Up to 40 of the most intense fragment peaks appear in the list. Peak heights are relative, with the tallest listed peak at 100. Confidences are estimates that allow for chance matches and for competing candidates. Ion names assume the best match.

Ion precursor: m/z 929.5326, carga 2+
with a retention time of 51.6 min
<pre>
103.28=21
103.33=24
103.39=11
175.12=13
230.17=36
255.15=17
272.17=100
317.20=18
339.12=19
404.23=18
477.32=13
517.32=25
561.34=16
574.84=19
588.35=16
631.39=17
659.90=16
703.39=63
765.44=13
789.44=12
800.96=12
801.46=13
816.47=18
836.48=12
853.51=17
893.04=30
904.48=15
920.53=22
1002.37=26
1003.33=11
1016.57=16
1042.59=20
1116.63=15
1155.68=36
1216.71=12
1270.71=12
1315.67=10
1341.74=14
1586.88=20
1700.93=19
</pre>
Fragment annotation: 175.12 (y1), 272.17 (y2), 1042.59 (y9), 1155.68 (y10), 1270.71 (y11), 1341.74 (y12), 317.20 (b1), 404.23 (b2), 517.32 (b3), 588.35 (b4), 703.39 (b5), 816.47 (b6), 1586.88 (b13), 255.15 (y2-NH3), 920.53 (p-H2O^2), 230.17 (cleaved tag)
Best hit: [TMT6plex]-SSLADISSLLQIEPR
Confidence in the match: secure, 99%
Modified residues: a TMT 6/10/11-plex tag on the N-terminus | Formula: C78[13C]4H141N20[15N]O27 | Mass error: +5.2 ppm | Explained intensity: 54% | Source protein: Mitochondrial import receptor subunit TOM34 (Tomm34, Q3KRD5) | Residues: 279-293 | Species: Rattus norvegicus | Residues the ladder does not order: S7-E13

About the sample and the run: The sample was prepared from Rattus norvegicus. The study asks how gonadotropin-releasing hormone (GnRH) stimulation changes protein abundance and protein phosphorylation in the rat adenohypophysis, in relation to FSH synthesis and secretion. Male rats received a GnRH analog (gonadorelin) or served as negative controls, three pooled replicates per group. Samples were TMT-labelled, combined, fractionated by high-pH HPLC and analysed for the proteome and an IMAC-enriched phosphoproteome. Sample details: material: adenohypophysis; multiplexed conditions: negative control and GnRH (gonadorelin) treated. Enzyme: trypsin. Measured on Q Exactive HF (HCD).